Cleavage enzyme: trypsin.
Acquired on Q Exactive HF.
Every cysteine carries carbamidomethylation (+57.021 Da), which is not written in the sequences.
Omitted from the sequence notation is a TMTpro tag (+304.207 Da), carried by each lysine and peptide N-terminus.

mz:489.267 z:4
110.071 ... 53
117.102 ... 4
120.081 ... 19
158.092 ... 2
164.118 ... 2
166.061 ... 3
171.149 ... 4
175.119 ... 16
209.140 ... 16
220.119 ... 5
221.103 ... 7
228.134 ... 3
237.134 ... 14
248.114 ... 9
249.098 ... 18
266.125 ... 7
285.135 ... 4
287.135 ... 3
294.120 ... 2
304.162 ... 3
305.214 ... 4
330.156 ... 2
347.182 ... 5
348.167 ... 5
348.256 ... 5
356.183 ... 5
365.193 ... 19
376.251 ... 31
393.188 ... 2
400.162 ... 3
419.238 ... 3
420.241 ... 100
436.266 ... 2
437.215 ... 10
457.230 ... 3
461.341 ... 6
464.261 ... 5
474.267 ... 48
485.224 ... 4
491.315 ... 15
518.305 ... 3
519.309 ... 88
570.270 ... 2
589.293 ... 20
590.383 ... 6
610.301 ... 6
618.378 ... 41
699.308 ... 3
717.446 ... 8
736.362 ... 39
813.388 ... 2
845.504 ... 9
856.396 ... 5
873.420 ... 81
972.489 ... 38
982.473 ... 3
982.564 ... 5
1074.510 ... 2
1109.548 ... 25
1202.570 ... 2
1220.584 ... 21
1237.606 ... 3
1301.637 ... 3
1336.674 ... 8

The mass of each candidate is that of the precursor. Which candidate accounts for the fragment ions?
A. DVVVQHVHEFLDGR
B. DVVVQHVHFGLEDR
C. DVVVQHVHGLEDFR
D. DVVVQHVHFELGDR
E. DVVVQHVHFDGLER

DVVVQHVHFDGLER, listed as E. Matched b and y ions: 15 for A, 15 for B, 14 for C, 15 for D and 17 for E.

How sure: 99%
Peak assignments: y1 (175.119); y2 (304.162); y4 (474.267); y5 (589.293); y6 (736.362); y7 (873.420); y7++ (437.215); y8 (972.489); y9 (1109.548); y10 (1237.606); y11 (1336.674); b1 (420.241); b2 (519.309); b3 (618.378); b4 (717.446); b5 (845.504); b6 (982.564); y1-NH3 (158.092); y2-NH3 (287.135); y7-NH3 (856.396); y10-NH3 (1220.584); y10-H2O++ (610.301); a2 (491.315); a3 (590.383); internal HV-CO (209.140); internal VQ (228.134); internal HV (237.134); internal QH (266.125); internal HF (285.135); internal VQH (365.193); internal HFD (400.162); internal VVQH (464.261); Imm-H (110.071); Imm-F (120.081); cleaved tag (305.214)